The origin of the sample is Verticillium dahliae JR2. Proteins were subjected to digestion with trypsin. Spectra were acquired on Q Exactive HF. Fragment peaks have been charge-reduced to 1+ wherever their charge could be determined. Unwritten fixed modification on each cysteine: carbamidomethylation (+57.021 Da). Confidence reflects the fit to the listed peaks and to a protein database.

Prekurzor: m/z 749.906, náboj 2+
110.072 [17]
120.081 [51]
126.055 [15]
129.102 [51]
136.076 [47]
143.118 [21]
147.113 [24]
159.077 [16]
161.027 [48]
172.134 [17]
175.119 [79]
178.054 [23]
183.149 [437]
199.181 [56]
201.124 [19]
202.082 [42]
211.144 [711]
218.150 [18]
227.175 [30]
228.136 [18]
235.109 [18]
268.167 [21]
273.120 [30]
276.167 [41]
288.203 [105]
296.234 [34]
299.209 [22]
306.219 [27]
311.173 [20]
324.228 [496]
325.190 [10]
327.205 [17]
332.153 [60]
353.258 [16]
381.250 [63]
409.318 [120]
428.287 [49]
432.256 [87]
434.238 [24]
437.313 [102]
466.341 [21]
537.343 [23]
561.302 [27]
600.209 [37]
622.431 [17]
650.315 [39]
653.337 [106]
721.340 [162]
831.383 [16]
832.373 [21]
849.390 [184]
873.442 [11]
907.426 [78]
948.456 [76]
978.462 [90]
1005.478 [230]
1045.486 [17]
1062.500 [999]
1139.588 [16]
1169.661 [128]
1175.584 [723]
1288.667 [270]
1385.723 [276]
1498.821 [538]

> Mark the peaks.
y10 = 1062.500, y11 = 1175.584, b2 = 211.144, b3 = 324.228, a2 = 183.149, y13 = 1385.723, y12 = 1288.667, y9 = 1005.478, y7 = 849.390, a4 = 409.318, b4 = 437.313, y4 = 432.256, y1 = 175.119, y8 = 948.456, PIIG internal = 381.250, II-CO internal = 199.181, y2 = 276.167, a3 = 296.234, II internal = 227.175, b3-H2O = 306.219, y5 = 561.302, PIIGGV internal = 537.343, VT internal = 201.124, VQ internal = 228.136, IGGV internal = 327.205, y7-H2O = 831.383

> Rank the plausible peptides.
* LPIIGGVQCEGVTR (prob. 0.99)

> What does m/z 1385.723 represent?
m/z 1385.723 is y13: the last 13 residues (PIIGGVQCEGVTR), charge 1+.

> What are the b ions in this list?
b2, b3 and b4.

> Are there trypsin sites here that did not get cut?
No missed sites.

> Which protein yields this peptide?
hydroxyacylglutathione hydrolase (VDGE_01443, A0A444RV50), residues 111 to 124 (other genes whose proteins hold it: 1).